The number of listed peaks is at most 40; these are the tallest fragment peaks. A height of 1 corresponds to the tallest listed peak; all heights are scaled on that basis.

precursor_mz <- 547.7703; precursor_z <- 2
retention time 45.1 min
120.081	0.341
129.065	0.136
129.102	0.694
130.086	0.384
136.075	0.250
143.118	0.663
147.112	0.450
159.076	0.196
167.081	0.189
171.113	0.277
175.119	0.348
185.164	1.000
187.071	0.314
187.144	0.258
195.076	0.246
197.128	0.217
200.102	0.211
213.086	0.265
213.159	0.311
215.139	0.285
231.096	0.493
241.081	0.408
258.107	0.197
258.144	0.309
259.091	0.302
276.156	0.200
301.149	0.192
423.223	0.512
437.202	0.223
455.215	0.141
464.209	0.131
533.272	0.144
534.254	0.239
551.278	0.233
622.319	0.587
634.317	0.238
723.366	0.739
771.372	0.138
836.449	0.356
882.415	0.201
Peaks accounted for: 147.11 (y1 +K), 276.16 (y2 +E), 423.22 (y3 +F), 551.28 (y4 +Q), 622.32 (y5 +A), 723.37 (y6 +T), 836.45 (y7 +L), 259.09 (b2 +EE), 129.10 (y1-H2O), 130.09 (y1-NH3), 258.14 (y2-H2O), 533.27 (y4-H2O), 534.25 (y4-NH3), 241.08 (b2-H2O), 455.22 (b4-H2O), 231.10 (a2), 187.14 (LT-CO internal), 197.13 (LT-H2O internal), 200.10 (AQ internal), 215.14 (LT internal), 301.15 (TAQ internal), 120.08 (immonium F)
Top candidate: EELTAQFEK [near certain]
PTMs: none | Backbone bonds with an ion: 7 of 8 | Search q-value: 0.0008 | Precursor neutral mass: 1093.526 Da | Residues the ladder does not order: none

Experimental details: Recorded for this sample: organism: Clostridium kluyveri-dominated enrichment culture; material: cell pellet; medium: mineral medium. Enzyme: trypsin. Acquisition details: instrument Q Exactive, fragmentation HCD.